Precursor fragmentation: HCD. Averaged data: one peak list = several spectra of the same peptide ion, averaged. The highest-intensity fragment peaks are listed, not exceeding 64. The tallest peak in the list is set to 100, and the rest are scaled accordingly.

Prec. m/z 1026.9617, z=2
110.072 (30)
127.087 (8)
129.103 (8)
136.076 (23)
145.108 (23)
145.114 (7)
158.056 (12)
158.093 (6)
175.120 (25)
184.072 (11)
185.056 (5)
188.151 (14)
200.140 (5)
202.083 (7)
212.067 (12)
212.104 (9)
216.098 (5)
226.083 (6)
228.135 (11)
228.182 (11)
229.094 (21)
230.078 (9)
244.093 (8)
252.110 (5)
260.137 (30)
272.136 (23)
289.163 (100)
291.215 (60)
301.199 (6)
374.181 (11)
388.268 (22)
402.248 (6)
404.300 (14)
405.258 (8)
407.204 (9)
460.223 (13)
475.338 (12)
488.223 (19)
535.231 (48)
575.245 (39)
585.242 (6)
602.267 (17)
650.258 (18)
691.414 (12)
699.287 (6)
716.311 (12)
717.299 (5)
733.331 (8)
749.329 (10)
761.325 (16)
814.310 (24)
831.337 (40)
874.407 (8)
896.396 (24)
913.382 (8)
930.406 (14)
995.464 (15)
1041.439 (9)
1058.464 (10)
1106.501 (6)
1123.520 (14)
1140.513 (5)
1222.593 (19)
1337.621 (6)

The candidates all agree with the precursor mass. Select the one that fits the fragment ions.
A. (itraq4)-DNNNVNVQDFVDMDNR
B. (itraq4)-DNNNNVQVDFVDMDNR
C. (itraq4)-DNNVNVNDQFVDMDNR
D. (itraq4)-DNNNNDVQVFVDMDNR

Which one? D, (itraq4)-DNNNNDVQVFVDMDNR. How many b and y ions match? 10 for A, 12 for B, 9 for C and 18 for D.

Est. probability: 99%
Fragment annotation: 145.108 = intact tag | 158.093 = y1-NH3 | 175.120 = y1 | 200.140 = internal-VQ-CO | 202.083 = internal-ND-CO | 228.135 = internal-VQ | 229.094 = internal-NN | 230.078 = internal-ND | 260.137 = b1 | 272.136 = y2-NH3 | 289.163 = y2 | 374.181 = b2 | 488.223 = b3 | 535.231 = y4 | 585.242 = b4-NH3 | 602.267 = b4 | 650.258 = y5 | 699.287 = b5-NH3 | 716.311 = b5 | 749.329 = y6 | 814.310 = b6-NH3 | 831.337 = b6 | 896.396 = y7 | 913.382 = b7-NH3 | 930.406 = b7 | 995.464 = y8 | 1041.439 = b8-NH3 | 1058.464 = b8 | 1106.501 = y9-NH3 | 1123.520 = y9 | 1140.513 = b9-NH3 | 1222.593 = y10 | 1337.621 = y11